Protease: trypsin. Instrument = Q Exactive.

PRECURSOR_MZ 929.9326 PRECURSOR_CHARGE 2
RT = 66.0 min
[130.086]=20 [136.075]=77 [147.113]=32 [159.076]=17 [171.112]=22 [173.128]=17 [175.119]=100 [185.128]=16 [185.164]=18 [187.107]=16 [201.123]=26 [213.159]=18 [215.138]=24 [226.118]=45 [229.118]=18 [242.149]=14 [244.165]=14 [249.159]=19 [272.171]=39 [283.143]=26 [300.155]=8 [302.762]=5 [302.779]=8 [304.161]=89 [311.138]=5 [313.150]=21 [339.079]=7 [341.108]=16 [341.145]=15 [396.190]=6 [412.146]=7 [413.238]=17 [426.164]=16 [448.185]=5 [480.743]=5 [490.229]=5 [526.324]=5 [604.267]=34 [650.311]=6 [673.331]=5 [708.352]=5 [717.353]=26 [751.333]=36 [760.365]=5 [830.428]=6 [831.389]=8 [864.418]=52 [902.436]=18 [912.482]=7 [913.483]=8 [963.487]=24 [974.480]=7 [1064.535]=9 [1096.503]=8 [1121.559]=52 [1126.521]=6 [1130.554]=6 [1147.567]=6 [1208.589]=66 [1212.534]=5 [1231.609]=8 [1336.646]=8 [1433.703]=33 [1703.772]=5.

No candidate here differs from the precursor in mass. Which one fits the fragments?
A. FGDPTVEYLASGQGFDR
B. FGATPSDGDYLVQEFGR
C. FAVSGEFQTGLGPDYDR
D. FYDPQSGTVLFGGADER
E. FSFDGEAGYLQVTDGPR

D, i.e. FYDPQSGTVLFGGADER. Tally of matched b and y ions: 1 for A, 1 for B, 1 for C, 15 for D and 2 for E.

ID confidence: 0.99
Peaks accounted for:
| m/z | ion |
|---|---|
| 136.08 | imm Y |
| 159.08 | int(GT) |
| 173.13 | int(TV-CO) |
| 175.12 | y1 |
| 185.16 | int(VL-CO) |
| 201.12 | int(TV) |
| 213.16 | int(VL) |
| 226.12 | int(PQ) |
| 283.14 | a2 |
| 304.16 | y2 |
| 311.14 | b2 |
| 313.15 | int(PQS) |
| 341.15 | int(DPQ) |
| 426.16 | b3 |
| 490.23 | y4 |
| 604.27 | y6 |
| 708.35 | y14-H2O++ |
| 717.35 | y14++ |
| 751.33 | y7 |
| 864.42 | y8 |
| 963.49 | y9 |
| 1064.54 | y10 |
| 1121.56 | y11 |
| 1208.59 | y12 |
| 1336.65 | y13 |
| 1433.70 | y14 |